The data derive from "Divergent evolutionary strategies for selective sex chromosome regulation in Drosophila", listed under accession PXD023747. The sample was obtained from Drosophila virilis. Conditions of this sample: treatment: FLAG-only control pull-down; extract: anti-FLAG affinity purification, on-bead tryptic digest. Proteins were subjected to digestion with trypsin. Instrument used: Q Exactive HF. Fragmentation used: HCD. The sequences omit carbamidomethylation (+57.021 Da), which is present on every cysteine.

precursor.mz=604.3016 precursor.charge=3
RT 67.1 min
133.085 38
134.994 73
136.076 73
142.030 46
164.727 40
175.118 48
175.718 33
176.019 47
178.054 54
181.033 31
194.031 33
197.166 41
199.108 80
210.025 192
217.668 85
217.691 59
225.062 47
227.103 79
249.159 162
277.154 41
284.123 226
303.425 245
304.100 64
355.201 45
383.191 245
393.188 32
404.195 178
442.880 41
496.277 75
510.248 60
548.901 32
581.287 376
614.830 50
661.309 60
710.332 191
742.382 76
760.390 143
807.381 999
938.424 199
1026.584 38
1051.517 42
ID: IYTPGEVLMPEAGFMR
How sure: confident, 99%
Monoisotopic mass: 1809.8794 Da | Mass error: +2.0 ppm | Protein match: Exosome complex component RRP4 (Dvir\GJ20003, B4LLW4) | Organism: Drosophila virilis | Precursor neutral mass: 1809.883 Da | Order not fixed by the main ion series: I1-Y2, T3-E6, G13-M15
Fragment annotation: 136.08 = imm Y; 175.12 = y1; 199.11 = int. TP; 227.10 = int. PE; 249.16 = a2; 277.15 = b2; 284.12 = int. PGE; 383.19 = int. PGEV; 404.20 = y7(2+); 496.28 = int. PGEVL; 510.25 = y4; 581.29 = y5; 661.31 = b6; 710.33 = y6; 742.38 = b7-18; 760.39 = b7; 807.38 = y7; 938.42 = y8; 1051.52 = y9